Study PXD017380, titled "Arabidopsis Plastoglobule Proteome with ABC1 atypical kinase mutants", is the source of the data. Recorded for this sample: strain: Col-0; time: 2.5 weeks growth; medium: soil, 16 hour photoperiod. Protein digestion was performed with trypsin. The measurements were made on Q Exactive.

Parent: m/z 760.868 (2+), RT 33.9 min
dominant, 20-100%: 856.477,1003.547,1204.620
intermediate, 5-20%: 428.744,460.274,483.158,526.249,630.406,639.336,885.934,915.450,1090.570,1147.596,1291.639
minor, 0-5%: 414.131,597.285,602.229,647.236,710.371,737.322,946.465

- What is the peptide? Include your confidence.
  DNSGGSFPEGIEIAK, confident

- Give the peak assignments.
  b5-NH3 at 414.13, y8++ at 428.74, y4 at 460.27, internal PEGIE at 526.25, internal PEGIEI at 639.34, b7-H2O at 647.24, y8 at 856.48, y9 at 1003.55, y10 at 1090.57, y11 at 1147.60, y12 at 1204.62, y13 at 1291.64

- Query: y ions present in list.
  y4, y8, y9, y10, y11, y12 and y13.